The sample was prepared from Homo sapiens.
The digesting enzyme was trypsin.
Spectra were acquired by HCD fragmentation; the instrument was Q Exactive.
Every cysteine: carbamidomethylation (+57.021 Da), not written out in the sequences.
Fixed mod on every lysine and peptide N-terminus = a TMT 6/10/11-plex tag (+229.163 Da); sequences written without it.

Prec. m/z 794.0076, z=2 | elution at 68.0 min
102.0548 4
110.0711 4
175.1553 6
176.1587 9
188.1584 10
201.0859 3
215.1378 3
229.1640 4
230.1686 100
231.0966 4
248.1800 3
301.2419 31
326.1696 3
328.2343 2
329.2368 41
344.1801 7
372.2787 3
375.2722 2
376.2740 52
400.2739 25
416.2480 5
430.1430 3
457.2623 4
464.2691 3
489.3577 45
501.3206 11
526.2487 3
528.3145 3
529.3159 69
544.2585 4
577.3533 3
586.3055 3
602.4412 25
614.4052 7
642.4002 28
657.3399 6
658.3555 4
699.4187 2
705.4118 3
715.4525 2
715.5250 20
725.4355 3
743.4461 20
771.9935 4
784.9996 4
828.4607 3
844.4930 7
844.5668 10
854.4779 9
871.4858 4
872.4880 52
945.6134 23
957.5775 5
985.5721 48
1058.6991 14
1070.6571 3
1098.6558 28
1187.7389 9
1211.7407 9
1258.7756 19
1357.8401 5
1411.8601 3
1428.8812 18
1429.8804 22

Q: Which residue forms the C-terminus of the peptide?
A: Lysine [K].

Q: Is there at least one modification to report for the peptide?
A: No, nothing to report.

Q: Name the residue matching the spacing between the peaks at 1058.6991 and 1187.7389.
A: The step is 129.0398; glutamate (E) has residue mass 129.0426 and matches it.

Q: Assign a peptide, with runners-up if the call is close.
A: VAEITELILK - secure, 99%

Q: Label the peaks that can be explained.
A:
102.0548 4 imm(E)
110.0711 4 ?
175.1553 6 ?
176.1587 9 ?
188.1584 10 ?
201.0859 3 AE internal
215.1378 3 IT internal
229.1640 4 ?
230.1686 100 tag ion
231.0966 4 TE internal
248.1800 3 ?
301.2419 31 a1
326.1696 3 EIT-H2O internal
328.2343 2 ?
329.2368 41 b1
344.1801 7 EIT internal
372.2787 3 a2
375.2722 2 ?
376.2740 52 y1
400.2739 25 b2
416.2480 5 ?
430.1430 3 ?
457.2623 4 ITEL internal
464.2691 3 ?
489.3577 45 y2
501.3206 11 a3
526.2487 3 ?
528.3145 3 ?
529.3159 69 b3
544.2585 4 ?
577.3533 3 ?
586.3055 3 ?
602.4412 25 y3
614.4052 7 a4
642.4002 28 b4
657.3399 6 ?
658.3555 4 ?
699.4187 2 ?
705.4118 3 ?
715.4525 2 a5
715.5250 20 y4
725.4355 3 b5-H2O
743.4461 20 b5
771.9935 4 ?
784.9996 4 precursor-H2O²⁺
828.4607 3 ?
844.4930 7 a6
844.5668 10 y5
854.4779 9 b6-H2O
871.4858 4 ?
872.4880 52 b6
945.6134 23 y6
957.5775 5 a7
985.5721 48 b7
1058.6991 14 y7
1070.6571 3 a8
1098.6558 28 b8
1187.7389 9 y8
1211.7407 9 b9
1258.7756 19 y9
1357.8401 5 ?
1411.8601 3 ?
1428.8812 18 ?
1429.8804 22 ?

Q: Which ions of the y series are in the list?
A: y1, y2, y3, y4, y5, y6, y7, y8 and y9.

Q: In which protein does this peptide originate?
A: Exosome complex component RRP45 (EXOSC9, Q06265), residues 258 to 267.